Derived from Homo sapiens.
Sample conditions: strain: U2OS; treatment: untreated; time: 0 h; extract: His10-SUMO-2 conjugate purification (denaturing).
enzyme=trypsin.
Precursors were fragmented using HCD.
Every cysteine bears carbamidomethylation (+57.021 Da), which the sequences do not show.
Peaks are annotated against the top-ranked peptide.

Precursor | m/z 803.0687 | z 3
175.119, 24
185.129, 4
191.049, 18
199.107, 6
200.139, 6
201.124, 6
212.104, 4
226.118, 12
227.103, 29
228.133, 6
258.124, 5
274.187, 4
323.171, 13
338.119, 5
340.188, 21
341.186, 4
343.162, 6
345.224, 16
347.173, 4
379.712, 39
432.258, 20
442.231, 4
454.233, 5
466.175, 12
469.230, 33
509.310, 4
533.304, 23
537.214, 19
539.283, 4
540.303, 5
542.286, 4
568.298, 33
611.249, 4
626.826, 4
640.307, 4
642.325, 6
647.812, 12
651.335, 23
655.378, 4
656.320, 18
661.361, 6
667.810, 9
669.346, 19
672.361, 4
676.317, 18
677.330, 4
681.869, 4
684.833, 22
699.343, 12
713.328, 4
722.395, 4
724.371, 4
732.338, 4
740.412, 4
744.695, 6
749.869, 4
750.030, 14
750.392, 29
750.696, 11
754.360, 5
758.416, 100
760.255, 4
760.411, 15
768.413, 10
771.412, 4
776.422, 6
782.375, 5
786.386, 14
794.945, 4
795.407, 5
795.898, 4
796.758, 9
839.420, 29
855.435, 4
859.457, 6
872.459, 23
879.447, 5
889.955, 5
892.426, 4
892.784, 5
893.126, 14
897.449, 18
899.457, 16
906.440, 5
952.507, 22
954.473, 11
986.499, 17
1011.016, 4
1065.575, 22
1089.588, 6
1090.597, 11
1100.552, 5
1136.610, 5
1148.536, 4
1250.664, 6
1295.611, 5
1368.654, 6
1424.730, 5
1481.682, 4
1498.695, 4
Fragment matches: y(1)+ +R at 175.119, y(2)+ +V at 274.187, y(3)+ +A at 345.224, y(4)+ +S at 432.258, y(5)+ +T at 533.304, y(6)+ +Q at 661.361, y(7)+ +P at 758.416, y(7)++ at 379.712, y(8)+ +N at 872.459, y(9)+ +N at 986.499, y(10)+ +N at 1100.552, y(12)++ +PN at 656.320, y(13)+ +G at 1368.654, y(13)++ at 684.833, y(7)-H2O+ at 740.412, y(8)-NH3+ at 855.435, y(12)-NH3++ at 647.812, y(13)-NH3++ at 676.317, y(18)-H2O++ at 954.473, y(19)-H2O++ at 1011.016, a(3)+ at 341.186, int. PEI at 340.188, int. PEIE at 469.230, int. PEIEV at 568.298, int. PEIEVT at 669.346
Sequence: (carb)-VPEIEVTVEGPNNNNPQTSAVR
Match confidence: 99%
Other possibilities: n/a
Modifications: carbamylation on the N-terminus
Calculated mass: 2406.1775 Da
Error: +2.8 ppm
Explained intensity: 44%
Taxon: Homo sapiens
Precursor neutral mass: 2406.184 Da
Order taken from the database: V1-E9, P11-N12